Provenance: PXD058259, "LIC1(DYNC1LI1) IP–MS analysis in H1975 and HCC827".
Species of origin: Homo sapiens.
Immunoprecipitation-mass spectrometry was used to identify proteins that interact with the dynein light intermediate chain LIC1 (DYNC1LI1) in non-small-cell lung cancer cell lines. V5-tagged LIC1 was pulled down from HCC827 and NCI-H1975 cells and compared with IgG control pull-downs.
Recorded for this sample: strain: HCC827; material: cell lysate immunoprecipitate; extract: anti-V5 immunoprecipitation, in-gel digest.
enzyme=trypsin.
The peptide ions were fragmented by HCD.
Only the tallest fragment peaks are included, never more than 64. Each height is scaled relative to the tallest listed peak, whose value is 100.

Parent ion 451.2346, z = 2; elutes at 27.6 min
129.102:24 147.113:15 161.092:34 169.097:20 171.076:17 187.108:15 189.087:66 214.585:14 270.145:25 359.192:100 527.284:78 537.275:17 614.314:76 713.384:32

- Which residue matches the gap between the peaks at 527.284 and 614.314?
  A difference of 87.030 is observed; it matches serine (S), residue mass 87.032.

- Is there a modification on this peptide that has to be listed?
  No modifications to list.

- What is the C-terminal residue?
  K = lysine.

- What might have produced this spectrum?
  TSVSPAPDK (0.99)

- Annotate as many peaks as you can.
  y1-H2O = 129.102, y1 = 147.113, a2 = 161.092, int. PA = 169.097, b2-H2O = 171.076, int. SV = 187.108, b2 = 189.087, b3-H2O = 270.145, y3 = 359.192, y5 = 527.284, y6 = 614.314, y7 = 713.384

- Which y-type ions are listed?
  y1, y3, y5, y6 and y7.

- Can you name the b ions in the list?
  b2.

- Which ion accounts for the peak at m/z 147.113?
  Peak at m/z 147.113, assigned y1: the last residue (K), charge 1+.

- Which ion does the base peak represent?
  It is y3 at m/z 359.192: the last 3 residues (PDK), charge 1+.